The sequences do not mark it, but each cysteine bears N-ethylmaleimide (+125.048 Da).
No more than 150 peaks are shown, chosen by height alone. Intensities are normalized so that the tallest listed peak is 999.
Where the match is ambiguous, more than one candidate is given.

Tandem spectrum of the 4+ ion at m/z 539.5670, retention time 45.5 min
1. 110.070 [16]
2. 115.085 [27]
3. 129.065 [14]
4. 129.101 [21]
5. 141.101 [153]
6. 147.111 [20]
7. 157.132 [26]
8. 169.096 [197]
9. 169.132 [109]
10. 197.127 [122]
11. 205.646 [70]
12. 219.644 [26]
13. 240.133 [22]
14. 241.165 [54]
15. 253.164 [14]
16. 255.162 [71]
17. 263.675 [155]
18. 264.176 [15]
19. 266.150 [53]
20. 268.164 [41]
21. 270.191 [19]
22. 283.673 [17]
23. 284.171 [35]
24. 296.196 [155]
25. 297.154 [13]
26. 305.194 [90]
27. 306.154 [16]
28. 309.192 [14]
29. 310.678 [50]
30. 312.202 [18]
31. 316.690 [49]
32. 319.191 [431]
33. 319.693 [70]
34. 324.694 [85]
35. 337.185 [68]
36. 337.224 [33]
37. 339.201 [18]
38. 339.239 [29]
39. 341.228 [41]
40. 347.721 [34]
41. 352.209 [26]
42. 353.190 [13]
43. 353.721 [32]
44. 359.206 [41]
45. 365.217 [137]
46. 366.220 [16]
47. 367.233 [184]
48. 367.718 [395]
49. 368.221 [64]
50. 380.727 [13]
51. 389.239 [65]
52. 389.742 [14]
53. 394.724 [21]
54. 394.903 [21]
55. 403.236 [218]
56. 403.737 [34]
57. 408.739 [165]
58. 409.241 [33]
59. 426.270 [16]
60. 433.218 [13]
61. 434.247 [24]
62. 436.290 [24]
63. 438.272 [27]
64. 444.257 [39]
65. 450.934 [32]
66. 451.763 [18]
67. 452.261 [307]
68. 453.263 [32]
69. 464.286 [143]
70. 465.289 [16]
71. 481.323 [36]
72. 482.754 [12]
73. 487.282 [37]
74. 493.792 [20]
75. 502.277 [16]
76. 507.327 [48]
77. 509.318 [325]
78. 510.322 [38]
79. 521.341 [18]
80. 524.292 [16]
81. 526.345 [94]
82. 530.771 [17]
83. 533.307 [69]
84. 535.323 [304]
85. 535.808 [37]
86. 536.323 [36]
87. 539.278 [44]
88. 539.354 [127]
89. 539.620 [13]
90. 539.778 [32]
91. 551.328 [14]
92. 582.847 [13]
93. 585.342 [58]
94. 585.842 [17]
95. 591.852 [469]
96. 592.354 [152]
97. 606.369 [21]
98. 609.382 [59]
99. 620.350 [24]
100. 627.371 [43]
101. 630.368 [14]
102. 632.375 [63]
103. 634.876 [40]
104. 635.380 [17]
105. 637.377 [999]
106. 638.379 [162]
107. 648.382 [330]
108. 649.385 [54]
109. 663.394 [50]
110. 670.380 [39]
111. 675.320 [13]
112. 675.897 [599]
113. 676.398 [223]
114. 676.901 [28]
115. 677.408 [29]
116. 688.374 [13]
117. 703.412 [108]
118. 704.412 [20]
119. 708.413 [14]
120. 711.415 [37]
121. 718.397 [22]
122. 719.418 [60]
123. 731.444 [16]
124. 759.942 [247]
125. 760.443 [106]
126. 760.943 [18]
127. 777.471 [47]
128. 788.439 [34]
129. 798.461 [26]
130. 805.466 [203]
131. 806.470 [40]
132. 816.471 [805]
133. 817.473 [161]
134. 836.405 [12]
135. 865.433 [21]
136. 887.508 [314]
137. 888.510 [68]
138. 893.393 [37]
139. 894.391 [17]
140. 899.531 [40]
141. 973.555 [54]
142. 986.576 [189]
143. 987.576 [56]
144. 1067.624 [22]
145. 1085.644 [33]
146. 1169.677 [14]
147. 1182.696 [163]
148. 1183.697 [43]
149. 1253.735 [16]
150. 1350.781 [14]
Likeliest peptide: LRAPAQPAPAPVVAPAPVPAHK - 99%
Modifications: none
Theoretical neutral mass: 2154.2426 Da
Order not shown by the fragments: L1-R2, P19-A20
Labelled peaks: H immonium (110.070), y1-H2O (129.101), internal AP-CO (141.101), y1 (147.111), internal AP (169.096), internal PV-CO (169.132), internal PV (197.127), b4^2 (219.644), internal APA (240.133), b2-NH3 (253.164), b5^2 (255.162), internal PAP (266.150), internal APV (268.164), b2 (270.191), y2 (284.171), internal PVV (296.196), internal PAQ (297.154), internal PAH (306.154), b6-NH3^2 (310.678), b6^2 (319.191), b6^2 M+1 (319.693), y6^2 (324.694), internal PAPA (337.185), internal VAPA (339.201), b3 (341.228), b7-NH3^2 (359.206), internal PAPV (365.217), internal PAPV M+1 (366.220), internal APVV (367.233), b7^2 (367.718), b7^2 M+1 (368.221), b8-NH3^2 (394.724), y12^3 (394.903), b8^2 (403.236), b8^2 M+1 (403.737), y8^2 (408.739), y8^2 M+1 (409.241), y4-H2O (434.247), y9^2 (444.257), y14^3 (450.934), b9^2 (451.763), y4 (452.261), y4 M+1 (453.263), internal PAPVV (464.286), internal PAPVV M+1 (465.289), a5 (481.323), b10^2 (487.282), y10^2 (493.792), internal PVPAH (502.277), b5 (509.318), b5 M+1 (510.322), internal PAPAPV (533.307), internal PAPVVA (535.323), b11^2 (535.808), internal PAPVVA M+1 (536.323), y5 (551.328), b12^2 (585.342), b12^2 M+1 (585.842), y12^2 (591.852), y12^2 M+1 (592.354), a6 (609.382), b6-NH3 (620.350), y13^2 (627.371), b13^2 (634.876), b13^2 M+1 (635.380), b6 (637.377), b6 M+1 (638.379), y6 (648.382), y6 M+1 (649.385), b21^3 (670.380), y14^2 (675.897), y14^2 M+1 (676.398), y14^2 M+2 (676.901), y14^2 M+3 (677.408), y15^2 (711.415), y7 (719.418), y16^2 (759.942), y16^2 M+1 (760.443), y16^2 M+2 (760.943), a8 (777.471), b8-NH3 (788.439), b8 (805.466), b8 M+1 (806.470), y8 (816.471), y8 M+1 (817.473), y9 (887.508), y9 M+1 (888.510), b10 (973.555), y10 (986.576), y10 M+1 (987.576), y11 (1085.644), b12 (1169.677), y12 (1182.696), y12 M+1 (1183.697), y13 (1253.735), y14 (1350.781)

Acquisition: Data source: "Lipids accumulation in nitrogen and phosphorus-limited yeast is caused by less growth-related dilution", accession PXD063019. Species listed for the study: Yarrowia lipolytica and Rhodotorula toruloides. Experimental condition: strain: IFO0880; material: cells; method: label-free data-dependent acquisition, Orbitrap Fusion Lumos. Proteins were proteolysed with trypsin. Fragmentation | HCD.